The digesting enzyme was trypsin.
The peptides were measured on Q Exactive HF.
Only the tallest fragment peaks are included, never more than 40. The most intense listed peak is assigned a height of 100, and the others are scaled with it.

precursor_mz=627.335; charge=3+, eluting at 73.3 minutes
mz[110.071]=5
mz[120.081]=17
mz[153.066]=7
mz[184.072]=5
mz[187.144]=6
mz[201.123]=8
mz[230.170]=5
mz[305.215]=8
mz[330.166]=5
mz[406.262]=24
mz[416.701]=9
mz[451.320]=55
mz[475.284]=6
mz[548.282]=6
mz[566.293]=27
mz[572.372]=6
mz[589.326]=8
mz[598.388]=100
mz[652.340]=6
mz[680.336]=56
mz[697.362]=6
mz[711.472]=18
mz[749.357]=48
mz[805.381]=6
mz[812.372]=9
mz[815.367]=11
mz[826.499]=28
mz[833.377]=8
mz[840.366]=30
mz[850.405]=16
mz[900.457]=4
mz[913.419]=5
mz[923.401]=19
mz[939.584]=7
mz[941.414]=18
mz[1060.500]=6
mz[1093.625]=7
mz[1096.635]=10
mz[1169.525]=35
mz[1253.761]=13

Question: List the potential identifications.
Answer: {"[+304.2071]-TC[+57.0215]NC[+57.0215]TLDIFK[+304.2071]": "confident"}

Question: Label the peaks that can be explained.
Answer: imm. F at 120.081 | tag ion at 305.215 | internal TLD at 330.166 | b1 at 406.262 | y1 at 451.320 | b2-H2O at 548.282 | b2 at 566.293 | y2 at 598.388 | a3 at 652.340 | b3 at 680.336 | y3 at 711.472 | a4 at 812.372 | y4 at 826.499 | b4 at 840.366 | a5 at 913.419 | b5-H2O at 923.401 | y5 at 939.584 | b5 at 941.414 | b7 at 1169.525

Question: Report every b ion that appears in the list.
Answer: b1, b2, b3, b4, b5 and b7.

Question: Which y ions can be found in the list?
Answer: y1, y2, y3, y4 and y5.

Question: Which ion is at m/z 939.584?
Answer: The ion observed at m/z 939.584 is y5. It represents the last 5 residues (LDIFK), charge 1+.